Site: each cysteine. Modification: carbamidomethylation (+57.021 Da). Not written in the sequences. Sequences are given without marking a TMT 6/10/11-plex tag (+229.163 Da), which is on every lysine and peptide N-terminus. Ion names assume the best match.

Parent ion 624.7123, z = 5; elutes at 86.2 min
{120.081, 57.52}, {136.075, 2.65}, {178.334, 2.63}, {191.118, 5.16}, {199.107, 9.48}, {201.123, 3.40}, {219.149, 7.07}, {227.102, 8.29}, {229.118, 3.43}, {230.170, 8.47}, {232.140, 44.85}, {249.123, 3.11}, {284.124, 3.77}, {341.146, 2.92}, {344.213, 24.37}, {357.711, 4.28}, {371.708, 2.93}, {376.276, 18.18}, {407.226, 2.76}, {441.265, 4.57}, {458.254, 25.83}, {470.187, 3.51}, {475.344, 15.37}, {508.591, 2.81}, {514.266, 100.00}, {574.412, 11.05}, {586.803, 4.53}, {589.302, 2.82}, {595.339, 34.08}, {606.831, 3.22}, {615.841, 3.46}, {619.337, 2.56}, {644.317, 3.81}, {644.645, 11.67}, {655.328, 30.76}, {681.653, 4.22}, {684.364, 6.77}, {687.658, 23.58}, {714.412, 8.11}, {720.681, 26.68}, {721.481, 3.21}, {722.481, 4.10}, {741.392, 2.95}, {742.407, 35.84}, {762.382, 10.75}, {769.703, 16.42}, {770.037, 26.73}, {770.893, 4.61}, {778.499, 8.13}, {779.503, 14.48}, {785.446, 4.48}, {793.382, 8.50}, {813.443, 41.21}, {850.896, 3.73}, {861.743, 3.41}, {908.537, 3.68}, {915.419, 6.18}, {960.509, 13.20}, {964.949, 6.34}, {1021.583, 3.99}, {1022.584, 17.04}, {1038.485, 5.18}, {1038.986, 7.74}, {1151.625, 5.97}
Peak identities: [(232.14, "y2"), (458.25, "y8++"), (586.80, "y11++"), (644.32, "y12++"), (770.89, "y14++"), (514.27, "y14+++"), (644.65, "y17+++"), (687.66, "y18+++"), (720.68, "y19+++"), (769.70, "y20+++"), (793.38, "y21+++"), (344.21, "b1"), (441.27, "b2"), (595.34, "b4"), (742.41, "b5"), (813.44, "b6"), (960.51, "b7"), (762.38, "y14-NH3++"), (714.41, "a5"), (785.45, "a6"), (201.12, "internal VE-CO"), (229.12, "internal VE"), (120.08, "imm(F)"), (230.17, "tag ion"), (770.04, "y20+++ isotope")]
Sequence: NPPGFAFVEFEDPRDAADAVRELDGR
Reliability: 99%
Mods: only the fixed ones; Elemental formula: C135[13C]4H208N37[15N]O44; Calculated monoisotopic mass: 3118.5311 Da; Mass error: -1.9 ppm; Share of listed intensity explained: 68%; Source protein: Serine/arginine-rich splicing factor 3 (SRSF3, P84103); Position in protein: 44-69; Species: Homo sapiens; Measured neutral mass: 3118.525 Da

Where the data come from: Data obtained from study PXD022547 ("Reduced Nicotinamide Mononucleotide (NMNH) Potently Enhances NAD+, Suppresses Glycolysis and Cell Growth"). The sample under study is from Homo sapiens. Sample details: material: cultured cells. Digest: trypsin. For these measurements the instrument was Orbitrap Fusion Lumos and fragmentation was done by HCD.